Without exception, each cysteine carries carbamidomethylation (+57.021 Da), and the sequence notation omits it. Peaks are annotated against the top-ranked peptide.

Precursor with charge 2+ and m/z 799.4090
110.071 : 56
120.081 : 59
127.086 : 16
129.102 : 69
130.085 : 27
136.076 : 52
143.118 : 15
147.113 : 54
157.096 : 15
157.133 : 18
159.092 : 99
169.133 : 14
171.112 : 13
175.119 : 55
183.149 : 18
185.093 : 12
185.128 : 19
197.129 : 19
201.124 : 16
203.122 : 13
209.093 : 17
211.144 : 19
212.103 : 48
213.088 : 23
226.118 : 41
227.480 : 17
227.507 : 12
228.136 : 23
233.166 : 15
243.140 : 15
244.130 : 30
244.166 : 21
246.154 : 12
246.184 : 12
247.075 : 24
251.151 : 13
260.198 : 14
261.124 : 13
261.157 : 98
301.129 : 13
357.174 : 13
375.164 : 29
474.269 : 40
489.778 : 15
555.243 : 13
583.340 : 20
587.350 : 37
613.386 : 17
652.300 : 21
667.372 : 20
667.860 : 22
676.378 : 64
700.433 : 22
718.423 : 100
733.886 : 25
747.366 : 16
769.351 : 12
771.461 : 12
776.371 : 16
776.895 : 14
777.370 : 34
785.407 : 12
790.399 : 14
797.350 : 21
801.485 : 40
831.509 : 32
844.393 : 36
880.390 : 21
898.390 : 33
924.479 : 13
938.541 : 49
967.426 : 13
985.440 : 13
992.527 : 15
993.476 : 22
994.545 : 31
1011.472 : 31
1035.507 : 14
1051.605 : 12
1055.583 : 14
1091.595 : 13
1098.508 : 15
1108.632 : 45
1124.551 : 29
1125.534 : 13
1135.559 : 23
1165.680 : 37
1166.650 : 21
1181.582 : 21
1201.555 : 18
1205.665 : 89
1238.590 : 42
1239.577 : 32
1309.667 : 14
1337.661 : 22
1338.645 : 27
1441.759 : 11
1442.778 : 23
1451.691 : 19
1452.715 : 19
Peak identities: y1 +K (147.113), y2 +N (261.157), y5 +GGV (474.269), y6 +L (587.350), y7 +I (700.433), y8 +T (801.485), y9 +H (938.541), y10 +L (1051.605), y11 +G (1108.632), y12 +G (1165.680), y12²⁺ (583.340), y13²⁺ +W (676.378), y14²⁺ +D (733.886), b2 +MD (247.075), b7 (797.350), b8 +T (898.390), b9 +I (1011.472), b10 +L (1124.551), b11 +G (1181.582), b12 +G (1238.590), b13 +V (1337.661), b14 +N (1451.691), y1-H2O (129.102), y1-NH3 (130.085), y2-NH3 (244.130), y13-H2O²⁺ (667.372), y13-NH3²⁺ (667.860), b8-H2O (880.390), b9-H2O (993.476), a13 (1309.667), parent-H2O²⁺ (790.399), internal-GL-CO (143.118), internal-GV (157.096), internal-GL (171.112), internal-GGL (228.136), internal-LH (251.151), internal-WGG (301.129), imm. H (110.071), imm. W (159.092)
Peptide matches:
1) MDWGGLHTILGGVNK (99%)
PTMs: none
Formula: C71H112N20O20S
Theoretical neutral mass: 1596.8082 Da
Precursor error: -3.0 ppm
Protein match: Gap junction beta-2 protein (GJB2, A2VE67)
Location: 1-15

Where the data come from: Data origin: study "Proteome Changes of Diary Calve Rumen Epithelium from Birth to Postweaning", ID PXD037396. Sample: Bos taurus. Proteins were subjected to digestion with trypsin. Instrument: Q Exactive HF (fragmentation by HCD).